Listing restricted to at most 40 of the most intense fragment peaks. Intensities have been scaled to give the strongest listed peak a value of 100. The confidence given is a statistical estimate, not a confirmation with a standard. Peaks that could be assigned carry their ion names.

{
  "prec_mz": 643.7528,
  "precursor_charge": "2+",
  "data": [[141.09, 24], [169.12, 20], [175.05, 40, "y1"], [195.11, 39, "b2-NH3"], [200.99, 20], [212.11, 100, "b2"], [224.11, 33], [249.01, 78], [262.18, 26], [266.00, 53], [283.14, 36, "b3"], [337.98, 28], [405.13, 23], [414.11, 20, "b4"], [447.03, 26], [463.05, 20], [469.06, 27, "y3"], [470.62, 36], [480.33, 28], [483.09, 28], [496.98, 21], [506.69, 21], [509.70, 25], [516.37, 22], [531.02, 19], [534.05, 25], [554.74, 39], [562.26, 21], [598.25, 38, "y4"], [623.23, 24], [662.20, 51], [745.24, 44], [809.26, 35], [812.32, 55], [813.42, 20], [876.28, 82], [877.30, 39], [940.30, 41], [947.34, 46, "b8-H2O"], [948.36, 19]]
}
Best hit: NPAMM[Oxidation]QEM[Oxidation]M[Oxidation]R
ID confidence: moderate
Lower-ranked matches: NPAM[Oxidation]MQEM[Oxidation]M[Oxidation]R (very low)
Same sequence; the site is what is uncertain.
Taxon: Rattus norvegicus
Observed mass: 1285.491 Da

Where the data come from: Taxonomy: Rattus norvegicus. Recorded for this sample: strain: Sprague Dawley; material: ventral tegmental area tissue; extract: RIPA lysate, SDS-PAGE in-gel trypsin digest. Source instrument: Orbitrap Fusion Lumos. Fragment masses are of low resolution, good to about 0.5 m/z.